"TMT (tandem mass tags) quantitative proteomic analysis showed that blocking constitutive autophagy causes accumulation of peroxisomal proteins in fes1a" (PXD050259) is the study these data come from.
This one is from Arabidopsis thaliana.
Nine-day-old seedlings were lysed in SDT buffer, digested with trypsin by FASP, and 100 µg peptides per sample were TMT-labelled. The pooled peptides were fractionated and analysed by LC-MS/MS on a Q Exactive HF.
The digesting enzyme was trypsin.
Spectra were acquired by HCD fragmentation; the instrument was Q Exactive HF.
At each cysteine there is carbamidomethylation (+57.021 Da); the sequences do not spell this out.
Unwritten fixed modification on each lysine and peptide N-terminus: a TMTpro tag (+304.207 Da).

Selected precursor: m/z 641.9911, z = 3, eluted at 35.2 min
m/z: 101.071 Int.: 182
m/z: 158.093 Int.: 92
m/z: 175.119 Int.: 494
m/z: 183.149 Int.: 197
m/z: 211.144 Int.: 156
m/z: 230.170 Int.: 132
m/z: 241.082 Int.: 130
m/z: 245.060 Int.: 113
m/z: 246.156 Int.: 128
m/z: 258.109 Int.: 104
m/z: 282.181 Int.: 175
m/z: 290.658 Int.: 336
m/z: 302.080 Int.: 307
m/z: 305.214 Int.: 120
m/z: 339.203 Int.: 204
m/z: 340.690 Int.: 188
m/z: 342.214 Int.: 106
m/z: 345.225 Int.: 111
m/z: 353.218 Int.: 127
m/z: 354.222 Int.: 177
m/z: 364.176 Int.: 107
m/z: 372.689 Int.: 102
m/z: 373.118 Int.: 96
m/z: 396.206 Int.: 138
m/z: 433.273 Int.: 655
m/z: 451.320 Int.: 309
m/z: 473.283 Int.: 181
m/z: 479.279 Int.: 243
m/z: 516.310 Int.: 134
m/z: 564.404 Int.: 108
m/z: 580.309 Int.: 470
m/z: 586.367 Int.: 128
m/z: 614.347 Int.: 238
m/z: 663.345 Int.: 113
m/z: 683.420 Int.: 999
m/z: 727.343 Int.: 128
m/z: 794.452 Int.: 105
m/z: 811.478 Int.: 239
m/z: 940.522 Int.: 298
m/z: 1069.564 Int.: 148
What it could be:
- QM[Oxidation]M[Oxidation]QEEQPLQVAR (high)
PTMs: oxidation on M2 and oxidation on M3
Theoretical neutral mass: 1922.9515 Da
Precursor mass error: -0.0 ppm
Share of listed intensity explained: 64%
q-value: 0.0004
Protein: 26S proteasome regulatory subunit 7 homolog A (RPT1A, Q9SSB5)
Position in protein: 78-90
Residues the ladder does not order: none
Peak identities:
immonium Q: 101.07
y1-NH3: 158.09
y1: 175.12
int(PL-CO): 183.15
int(PL): 211.14
y2: 246.16
int(QE): 258.11
whole tag: 305.21
int(QPL): 339.20
y6++: 342.21
y3: 345.23
b1: 433.27
y4: 473.28
b2-CH4SO: 516.31
b2: 580.31
y5: 586.37
b3-CH4SO: 663.35
y6: 683.42
b3: 727.34
y7-NH3: 794.45
y7: 811.48
y8: 940.52
y9: 1069.56